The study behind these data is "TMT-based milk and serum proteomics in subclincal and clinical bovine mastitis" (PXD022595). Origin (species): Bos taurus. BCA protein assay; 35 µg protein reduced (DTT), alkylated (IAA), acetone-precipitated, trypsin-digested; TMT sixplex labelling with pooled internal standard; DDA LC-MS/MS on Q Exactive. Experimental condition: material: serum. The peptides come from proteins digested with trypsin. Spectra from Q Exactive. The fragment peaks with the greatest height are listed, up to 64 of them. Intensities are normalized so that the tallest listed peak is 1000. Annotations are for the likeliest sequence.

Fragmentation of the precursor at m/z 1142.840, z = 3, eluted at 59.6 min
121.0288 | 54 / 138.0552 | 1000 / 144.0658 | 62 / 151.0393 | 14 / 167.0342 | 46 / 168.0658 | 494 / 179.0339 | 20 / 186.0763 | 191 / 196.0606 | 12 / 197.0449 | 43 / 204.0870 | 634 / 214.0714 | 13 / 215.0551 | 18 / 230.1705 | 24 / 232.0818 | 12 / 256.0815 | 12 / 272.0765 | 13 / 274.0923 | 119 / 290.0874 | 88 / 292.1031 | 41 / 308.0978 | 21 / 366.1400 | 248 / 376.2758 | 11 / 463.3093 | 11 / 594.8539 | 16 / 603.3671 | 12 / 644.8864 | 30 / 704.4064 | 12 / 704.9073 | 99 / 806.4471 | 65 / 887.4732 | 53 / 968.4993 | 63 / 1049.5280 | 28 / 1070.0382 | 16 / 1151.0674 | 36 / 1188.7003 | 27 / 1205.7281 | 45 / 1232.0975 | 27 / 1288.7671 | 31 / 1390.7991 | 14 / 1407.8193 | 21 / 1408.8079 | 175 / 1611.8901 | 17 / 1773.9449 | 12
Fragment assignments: 376.2758 = y1 | 463.3093 = y2 | 138.0552 = oxonium HexNAc fragment | 144.0658 = oxonium HexNAc fragment | 168.0658 = oxonium HexNAc-2H2O | 186.0763 = oxonium HexNAc-H2O | 204.0870 = oxonium HexNAc | 274.0923 = oxonium NeuAc-H2O | 290.0874 = oxonium NeuGc-H2O | 292.1031 = oxonium NeuAc | 308.0978 = oxonium NeuGc | 366.1400 = oxonium HexHexNAc | 603.3671 = Y0++ | 704.9073 = Y1++ | 806.4471 = Y2++ | 887.4732 = Y3++ | 968.4993 = Y4++ | 1049.5280 = Y5++ | 1205.7281 = Y0 | 1408.8079 = Y1 | 1611.8901 = Y2 | 1773.9449 = Y3 | 230.1705 = intact tag
Ranking: {"[TMT6plex]-QN[Glycan:HexNAc4Hex5NeuAc1NeuGc1]GTLSK[TMT6plex]": "good"}
Formula: C130[13C]8H230N18[15N]2O78; Monoisotopic mass: 3425.4855 Da; Intensity explained: 88%; Backbone bonds with an ion: 2 of 6; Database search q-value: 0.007; Measured neutral mass: 3425.498 Da; Residues whose order the peaks leave open: Q1-L5